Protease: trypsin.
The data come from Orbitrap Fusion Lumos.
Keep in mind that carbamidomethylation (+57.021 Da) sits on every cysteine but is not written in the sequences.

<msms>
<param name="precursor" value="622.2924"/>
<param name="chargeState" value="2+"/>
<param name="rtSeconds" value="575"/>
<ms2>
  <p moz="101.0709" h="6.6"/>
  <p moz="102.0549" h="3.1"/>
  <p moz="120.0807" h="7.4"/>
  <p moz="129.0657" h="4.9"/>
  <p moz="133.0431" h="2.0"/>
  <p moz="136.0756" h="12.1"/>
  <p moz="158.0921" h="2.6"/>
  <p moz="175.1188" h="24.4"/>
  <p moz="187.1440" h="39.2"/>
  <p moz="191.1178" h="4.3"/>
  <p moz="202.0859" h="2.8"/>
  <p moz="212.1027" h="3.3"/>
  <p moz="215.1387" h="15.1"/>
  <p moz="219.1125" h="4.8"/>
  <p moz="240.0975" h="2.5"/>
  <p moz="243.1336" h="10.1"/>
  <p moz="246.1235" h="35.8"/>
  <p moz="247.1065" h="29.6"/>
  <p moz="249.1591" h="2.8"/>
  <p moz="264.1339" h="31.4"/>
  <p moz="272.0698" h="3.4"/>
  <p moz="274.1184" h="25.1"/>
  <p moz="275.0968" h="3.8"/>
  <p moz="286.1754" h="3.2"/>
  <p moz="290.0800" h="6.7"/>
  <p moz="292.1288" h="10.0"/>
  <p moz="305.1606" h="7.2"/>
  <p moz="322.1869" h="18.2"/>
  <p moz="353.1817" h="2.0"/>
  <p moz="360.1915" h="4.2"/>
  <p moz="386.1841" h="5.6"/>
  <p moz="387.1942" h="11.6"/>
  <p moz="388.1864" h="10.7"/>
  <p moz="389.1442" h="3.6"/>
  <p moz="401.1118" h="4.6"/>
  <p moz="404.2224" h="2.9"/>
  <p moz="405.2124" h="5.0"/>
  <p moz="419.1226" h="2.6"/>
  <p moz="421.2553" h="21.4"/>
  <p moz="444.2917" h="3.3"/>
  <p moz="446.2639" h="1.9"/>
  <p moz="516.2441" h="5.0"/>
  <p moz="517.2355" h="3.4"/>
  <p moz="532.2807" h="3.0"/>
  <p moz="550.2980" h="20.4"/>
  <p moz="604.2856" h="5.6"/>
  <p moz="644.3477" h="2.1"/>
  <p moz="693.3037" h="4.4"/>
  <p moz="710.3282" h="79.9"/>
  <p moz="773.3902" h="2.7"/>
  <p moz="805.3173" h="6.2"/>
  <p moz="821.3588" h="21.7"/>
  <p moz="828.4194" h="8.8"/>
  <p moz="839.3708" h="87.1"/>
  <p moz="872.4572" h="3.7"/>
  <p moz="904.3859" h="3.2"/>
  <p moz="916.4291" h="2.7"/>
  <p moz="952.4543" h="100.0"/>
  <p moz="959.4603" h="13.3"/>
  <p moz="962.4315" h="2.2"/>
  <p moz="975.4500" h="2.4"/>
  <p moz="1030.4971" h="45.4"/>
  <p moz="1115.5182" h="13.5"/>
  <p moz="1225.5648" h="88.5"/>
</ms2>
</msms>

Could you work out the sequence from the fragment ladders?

The precursor appears at m/z 622.2924 with charge 2+; its neutral mass is 1242.570 Da.

y ions, from the C-terminus, starting at water plus a proton (19.018):
y1 175.1188: +156.1010 = R
y2 322.1869: +147.0681 = F
y3 421.2553: +99.0684 = V
y4 550.2980: +129.0427 = E
y5 710.3282: +160.0302 = C(+57.02)
y6 839.3708: +129.0426 = E
y7 952.4543: +113.0835 = L/I
y8 1115.5182: +163.0639 = Y
Subtracting the last y ion from MH+: 128.06 = Q

b-ion series, N-terminus onward, starting at 1.007 (a proton):
b2 292.1288: +291.1215 = a gap consistent with Q + Y
b3 405.2124: +113.0836 = L/I

The sequence assigned to this spectrum is QYLECEVFR, and its computed mass is 1242.570 Da. Caveat: nothing in these steps tells L from I.

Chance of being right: 99%
Marked peaks:
m/z 175.1188: y1
m/z 322.1869: y2
m/z 421.2553: y3
m/z 550.2980: y4
m/z 710.3282: y5
m/z 839.3708: y6
m/z 952.4543: y7
m/z 1115.5182: y8
m/z 292.1288: b2
m/z 405.2124: b3
m/z 158.0921: y1-NH3
m/z 305.1606: y2-NH3
m/z 693.3037: y5-NH3
m/z 821.3588: y6-H2O
m/z 274.1184: b2-H2O
m/z 388.1864: b3-NH3
m/z 516.2441: b4-H2O
m/z 805.3173: b6-H2O
m/z 904.3859: b7-H2O
m/z 101.0709: a1
m/z 264.1339: a2
m/z 215.1387: internal LE-CO
m/z 243.1336: internal LE
m/z 272.0698: internal EC-H2O
m/z 290.0800: internal EC
m/z 401.1118: internal ECE-H2O
m/z 419.1226: internal ECE
m/z 102.0549: E immonium
m/z 120.0807: F immonium
m/z 133.0431: C(cam) immonium
m/z 136.0756: Y immonium